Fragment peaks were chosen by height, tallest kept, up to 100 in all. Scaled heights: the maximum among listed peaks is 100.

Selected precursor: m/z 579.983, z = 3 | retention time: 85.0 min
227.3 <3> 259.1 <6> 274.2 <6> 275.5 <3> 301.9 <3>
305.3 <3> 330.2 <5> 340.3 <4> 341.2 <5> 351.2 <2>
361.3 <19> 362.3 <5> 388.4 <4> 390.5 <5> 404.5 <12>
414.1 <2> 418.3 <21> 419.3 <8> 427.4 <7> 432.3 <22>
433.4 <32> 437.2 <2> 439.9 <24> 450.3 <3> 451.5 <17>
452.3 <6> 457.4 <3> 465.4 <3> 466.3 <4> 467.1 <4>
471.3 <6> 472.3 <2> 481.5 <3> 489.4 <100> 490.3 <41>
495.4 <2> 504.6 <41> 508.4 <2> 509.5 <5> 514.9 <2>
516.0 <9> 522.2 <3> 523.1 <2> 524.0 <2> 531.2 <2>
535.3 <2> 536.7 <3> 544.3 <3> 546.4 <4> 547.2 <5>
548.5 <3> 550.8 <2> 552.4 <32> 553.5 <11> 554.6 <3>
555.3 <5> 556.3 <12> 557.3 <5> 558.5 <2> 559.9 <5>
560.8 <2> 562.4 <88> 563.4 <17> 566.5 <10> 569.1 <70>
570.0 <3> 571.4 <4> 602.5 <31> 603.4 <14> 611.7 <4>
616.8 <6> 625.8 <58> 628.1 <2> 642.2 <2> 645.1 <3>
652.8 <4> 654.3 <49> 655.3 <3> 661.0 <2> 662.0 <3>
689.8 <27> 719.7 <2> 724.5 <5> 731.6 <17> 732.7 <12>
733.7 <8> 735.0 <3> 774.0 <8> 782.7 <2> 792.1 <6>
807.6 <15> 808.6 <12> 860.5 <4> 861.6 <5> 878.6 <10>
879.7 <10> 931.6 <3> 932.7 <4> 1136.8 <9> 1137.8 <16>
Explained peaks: 274.2 -> y_2, 361.3 -> y_3, 432.3 -> y_4, 489.4 -> y_5, 602.5 -> y_6, 301.9 -> y_6^2, 731.6 -> y_7, 860.5 -> y_8, 931.6 -> y_9, 466.3 -> y_9^2, 661.0 -> y_12^2, 418.3 -> b_1, 807.6 -> b_4, 404.5 -> b_4^2, 878.6 -> b_5, 439.9 -> b_5^2, 504.6 -> b_6^2, 1136.8 -> b_7, 569.1 -> b_7^2, 625.8 -> b_8^2, 654.3 -> b_9^2, 689.8 -> b_10^2, 471.3 -> y_5-H2O, 362.3 -> y_3 M+1, 419.3 -> b_1 M+1, 490.3 -> y_5 M+1, 603.4 -> y_6 M+1
Candidate peptides:
#1 [TMTpro]-LYPEAEEIGASVR - 99%
Mods: a TMTpro tag on the N-terminus; Chemical formula: C71[13C]7H125N17[15N]2O25; Theoretical neutral mass: 1736.9270 Da; Intensity explained: 56%; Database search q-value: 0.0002; From protein: RUN and FYVE domain-containing protein 2 (RUFY2, Q8WXA3); Location: 81-93; Species: Homo sapiens; Measured neutral mass: 1736.927 Da

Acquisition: The analysed material came from Homo sapiens. Conditions of this sample: strain: HEK293T; material: cell lysate, soluble fraction after heating; treatment: thermal gradient 42-62 °C (PISA). The peptides result from digestion with trypsin. For these measurements the instrument was Orbitrap Eclipse and fragmentation was done by CID. Fragments were measured at unit resolution, so match them within 0.5 m/z.